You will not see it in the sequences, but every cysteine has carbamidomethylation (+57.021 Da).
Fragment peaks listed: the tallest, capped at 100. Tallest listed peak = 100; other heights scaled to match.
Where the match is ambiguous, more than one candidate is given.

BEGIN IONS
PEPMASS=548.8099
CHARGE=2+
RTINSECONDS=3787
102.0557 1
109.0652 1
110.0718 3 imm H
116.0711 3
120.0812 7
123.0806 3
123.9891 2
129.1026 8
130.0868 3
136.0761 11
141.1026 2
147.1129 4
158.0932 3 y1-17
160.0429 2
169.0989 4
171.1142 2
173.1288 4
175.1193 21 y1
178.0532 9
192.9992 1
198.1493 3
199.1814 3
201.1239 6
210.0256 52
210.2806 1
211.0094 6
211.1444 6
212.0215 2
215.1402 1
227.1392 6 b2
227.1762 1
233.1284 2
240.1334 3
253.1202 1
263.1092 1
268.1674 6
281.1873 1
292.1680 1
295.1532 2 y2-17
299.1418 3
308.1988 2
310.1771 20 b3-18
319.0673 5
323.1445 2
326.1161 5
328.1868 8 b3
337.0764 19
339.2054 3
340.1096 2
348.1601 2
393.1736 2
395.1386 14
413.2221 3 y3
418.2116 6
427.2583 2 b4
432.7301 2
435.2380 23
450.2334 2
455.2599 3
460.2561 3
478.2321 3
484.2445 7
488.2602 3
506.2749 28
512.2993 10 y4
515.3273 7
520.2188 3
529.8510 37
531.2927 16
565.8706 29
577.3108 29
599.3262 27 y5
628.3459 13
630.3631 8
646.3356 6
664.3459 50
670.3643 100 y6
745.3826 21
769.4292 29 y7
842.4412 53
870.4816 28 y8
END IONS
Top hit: (+27.99)-VVTVASVTHR
Reliability: 85%
Elemental formula: C47H81N15O15
Theoretical neutral mass: 1095.6037 Da
Precursor mass error: +1.4 ppm
Share of listed intensity explained: 31%
Backbone bonds with an ion: 7 of 9
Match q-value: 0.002
Taxon: Chlamydomonas reinhardtii
Neutral mass: 1095.605 Da
Order taken from the database: V1-V2, T8-H9

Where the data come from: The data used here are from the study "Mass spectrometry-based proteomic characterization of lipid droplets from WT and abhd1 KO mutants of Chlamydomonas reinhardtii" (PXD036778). Sampled organism(s): Chlamydomonas reinhardtii. Recorded for this sample: material: isolated lipid droplets; treatment: nitrogen starvation; genotype: abhd1-1 knockout. Digestion: trypsin. The instrument used was Q Exactive HF.